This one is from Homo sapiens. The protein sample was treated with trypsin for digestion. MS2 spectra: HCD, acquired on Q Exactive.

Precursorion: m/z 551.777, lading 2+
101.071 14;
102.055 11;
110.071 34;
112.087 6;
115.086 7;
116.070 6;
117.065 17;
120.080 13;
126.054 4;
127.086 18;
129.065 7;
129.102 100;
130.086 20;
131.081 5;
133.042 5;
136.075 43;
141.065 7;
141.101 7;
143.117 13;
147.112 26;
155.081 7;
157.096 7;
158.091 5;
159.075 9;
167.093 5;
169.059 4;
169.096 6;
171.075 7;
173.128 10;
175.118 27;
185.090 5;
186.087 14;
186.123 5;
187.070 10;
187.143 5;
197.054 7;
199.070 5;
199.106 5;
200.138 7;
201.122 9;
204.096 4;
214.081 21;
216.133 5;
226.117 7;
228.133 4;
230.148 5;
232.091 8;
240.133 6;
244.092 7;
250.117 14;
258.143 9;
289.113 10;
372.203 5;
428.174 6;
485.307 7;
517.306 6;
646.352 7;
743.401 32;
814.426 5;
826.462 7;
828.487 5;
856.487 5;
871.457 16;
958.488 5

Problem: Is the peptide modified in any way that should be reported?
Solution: Yes. What should be reported: carbamidomethylation on the N-terminus.

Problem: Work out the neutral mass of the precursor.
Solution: The neutral mass is 1101.539 Da, from (m/z − 1.00728) × 2.

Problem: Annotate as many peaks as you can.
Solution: Q immonium (101.071); E immonium (102.055); R-NH3 immonium (112.087); a1 (117.065); y1-NH3 (158.091); y1 (175.118); a2 (204.096); b2-H2O (214.081); GAP internal (226.117); b2 (232.091); b3 (289.113); y6++ (372.203); y4 (517.306); y5 (646.352); y6 (743.401); y8 (871.457); y9 (958.488)

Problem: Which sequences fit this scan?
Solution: [Carbamidomethyl]-SSGAPETLQR, probability 85%

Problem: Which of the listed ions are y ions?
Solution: y1, y4, y5, y6, y8 and y9.

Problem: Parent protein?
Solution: Threonine--tRNA ligase, mitochondrial (TARS2, Q9BW92), residues 266 to 275.

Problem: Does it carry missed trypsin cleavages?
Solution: None were missed.